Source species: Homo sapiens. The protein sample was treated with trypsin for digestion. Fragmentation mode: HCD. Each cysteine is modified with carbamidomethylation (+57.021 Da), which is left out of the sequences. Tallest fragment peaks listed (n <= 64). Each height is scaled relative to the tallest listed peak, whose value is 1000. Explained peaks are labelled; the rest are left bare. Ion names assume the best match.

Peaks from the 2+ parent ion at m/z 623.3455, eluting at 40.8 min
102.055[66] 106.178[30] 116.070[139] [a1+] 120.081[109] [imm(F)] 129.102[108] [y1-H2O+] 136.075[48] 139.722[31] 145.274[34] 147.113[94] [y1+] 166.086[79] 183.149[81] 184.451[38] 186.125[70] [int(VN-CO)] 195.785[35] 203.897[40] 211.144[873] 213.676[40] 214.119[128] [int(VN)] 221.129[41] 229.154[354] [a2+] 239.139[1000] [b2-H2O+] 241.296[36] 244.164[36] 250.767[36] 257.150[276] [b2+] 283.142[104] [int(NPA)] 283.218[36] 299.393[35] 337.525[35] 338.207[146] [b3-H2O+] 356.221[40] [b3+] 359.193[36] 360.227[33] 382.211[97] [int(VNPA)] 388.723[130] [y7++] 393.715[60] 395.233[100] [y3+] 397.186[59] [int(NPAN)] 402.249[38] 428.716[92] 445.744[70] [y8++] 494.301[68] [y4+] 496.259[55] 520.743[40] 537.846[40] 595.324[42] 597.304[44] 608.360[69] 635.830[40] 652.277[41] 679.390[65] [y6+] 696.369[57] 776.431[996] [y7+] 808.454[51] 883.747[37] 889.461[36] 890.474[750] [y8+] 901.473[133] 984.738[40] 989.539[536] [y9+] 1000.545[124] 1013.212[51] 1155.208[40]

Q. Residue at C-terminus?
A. Lysine (K).

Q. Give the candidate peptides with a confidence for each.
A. (+42.01)-TLVNPANVTFK (almost certain)

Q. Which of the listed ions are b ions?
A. b2 and b3.

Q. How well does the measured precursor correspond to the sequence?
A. m/z (calc) = 623.3455; error = 0.0 ppm.